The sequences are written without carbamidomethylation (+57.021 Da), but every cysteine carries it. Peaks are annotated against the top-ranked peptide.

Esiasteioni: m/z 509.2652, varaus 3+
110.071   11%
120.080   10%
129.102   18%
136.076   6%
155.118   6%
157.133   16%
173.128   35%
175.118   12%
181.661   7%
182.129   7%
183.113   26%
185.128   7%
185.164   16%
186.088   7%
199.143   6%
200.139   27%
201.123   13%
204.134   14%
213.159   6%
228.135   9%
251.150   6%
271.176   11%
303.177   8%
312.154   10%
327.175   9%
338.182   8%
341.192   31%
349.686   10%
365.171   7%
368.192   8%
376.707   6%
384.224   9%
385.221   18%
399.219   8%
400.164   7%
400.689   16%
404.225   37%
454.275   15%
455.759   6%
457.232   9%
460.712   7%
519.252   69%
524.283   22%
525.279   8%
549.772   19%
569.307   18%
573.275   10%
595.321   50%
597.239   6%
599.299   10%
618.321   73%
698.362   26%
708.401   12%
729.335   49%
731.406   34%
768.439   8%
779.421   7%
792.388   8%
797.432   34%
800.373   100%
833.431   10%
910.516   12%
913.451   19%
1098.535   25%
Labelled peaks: y2 +GK 204.134; y3 +H 341.192; y4 +I 454.275; y5 +D 569.307; y6 +C 729.335; y6²⁺ 365.171; y7 +A 800.373; y7²⁺ 400.689; y8 +I 913.451; y8²⁺ 457.232; y11 +GGA 1098.535; y11²⁺ 549.772; y12²⁺ +V 599.299; b2 +QV 228.135; y1-H2O 129.102; b3-NH3 312.154; b6-H2O 524.283; b7-H2O 595.321; b8-H2O 708.401; a2 200.139; AI-CO internal 157.133; VT-CO internal 173.128; VT-H2O internal 183.113; AI internal 185.128; GGA internal 186.088; VT internal 201.123; IH internal 251.150; immonium H 110.071
First choice: QVTVGGAIACDIHGK
Certainty: almost certain, 99%
Could also be: none close
Modified residues: only the fixed ones | Theoretical neutral mass: 1524.7719 Da | Error: +1.2 ppm | Share of listed intensity explained: 53% | Backbone bonds with an ion: 10 of 14 | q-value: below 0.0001 | Measured neutral mass: 1524.774 Da | Order not shown by the fragments: Q1-V2, G5-A7, G14-K15
Likely also present: AKHFDVVIVDTAGR [z=3] - y1 175.118; y3 303.177; y4 404.225; y5 519.252; y6 618.321; b6 698.362; y7 731.406; b7 797.432; b8 910.516

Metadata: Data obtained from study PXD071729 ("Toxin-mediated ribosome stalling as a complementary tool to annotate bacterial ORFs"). The sample under study is from Mycobacterium tuberculosis H37Rv. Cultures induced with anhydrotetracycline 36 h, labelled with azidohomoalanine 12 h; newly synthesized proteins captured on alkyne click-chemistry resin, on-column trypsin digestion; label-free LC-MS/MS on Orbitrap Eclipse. Digestion enzyme: trypsin. Spectra from Orbitrap Eclipse.